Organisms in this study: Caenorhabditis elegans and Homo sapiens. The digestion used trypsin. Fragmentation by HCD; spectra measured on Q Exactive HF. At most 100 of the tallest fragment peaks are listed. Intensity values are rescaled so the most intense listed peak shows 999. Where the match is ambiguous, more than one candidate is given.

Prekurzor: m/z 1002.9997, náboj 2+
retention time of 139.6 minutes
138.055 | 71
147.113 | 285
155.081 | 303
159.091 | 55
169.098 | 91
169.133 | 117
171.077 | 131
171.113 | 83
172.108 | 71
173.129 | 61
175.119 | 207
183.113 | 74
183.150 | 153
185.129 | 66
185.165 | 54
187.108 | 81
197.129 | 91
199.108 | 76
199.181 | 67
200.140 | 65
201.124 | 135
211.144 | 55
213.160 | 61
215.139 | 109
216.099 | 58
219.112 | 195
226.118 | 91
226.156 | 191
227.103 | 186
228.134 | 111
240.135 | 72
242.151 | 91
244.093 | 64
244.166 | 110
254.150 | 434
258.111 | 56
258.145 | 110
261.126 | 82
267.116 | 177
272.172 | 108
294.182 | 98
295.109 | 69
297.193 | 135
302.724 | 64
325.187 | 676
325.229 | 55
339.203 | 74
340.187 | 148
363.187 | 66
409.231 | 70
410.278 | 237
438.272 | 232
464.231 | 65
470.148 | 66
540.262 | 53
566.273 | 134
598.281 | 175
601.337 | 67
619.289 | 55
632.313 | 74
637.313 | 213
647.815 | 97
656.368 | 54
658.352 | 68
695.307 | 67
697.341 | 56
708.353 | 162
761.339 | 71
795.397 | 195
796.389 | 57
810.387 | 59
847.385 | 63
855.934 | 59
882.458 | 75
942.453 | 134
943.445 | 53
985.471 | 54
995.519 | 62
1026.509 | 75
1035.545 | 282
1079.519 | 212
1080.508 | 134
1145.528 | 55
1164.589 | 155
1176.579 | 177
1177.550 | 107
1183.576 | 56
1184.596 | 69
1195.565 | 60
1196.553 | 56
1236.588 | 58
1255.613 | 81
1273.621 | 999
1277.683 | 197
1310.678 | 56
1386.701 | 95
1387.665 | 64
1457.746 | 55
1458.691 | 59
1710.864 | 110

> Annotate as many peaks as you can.
y1: 147.113
y3: 363.187
y4: 464.231
y6: 708.353
y7: 795.397
y8: 942.453
y9: 1079.519
y9++: 540.262
y10: 1176.579
y11: 1273.621
y11++: 637.313
y12: 1386.701
y13: 1457.746
y16: 1710.864
y16++: 855.934
b2: 295.109
b6: 619.289
y2-H2O: 258.145
y11-H2O: 1255.613
a2: 267.116
int GVA: 228.134
int PGV: 254.150
int PGVA: 325.187
int PGVAL: 438.272
int PPHFS: 566.273

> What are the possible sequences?
1) YMPGVALPPHFSPFTSEK - 0.99

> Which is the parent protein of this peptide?
Pescadillo homolog (lpd-7, Q95Y89, Caenorhabditis elegans), residues 396 to 413.

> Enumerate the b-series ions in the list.
b2 and b6.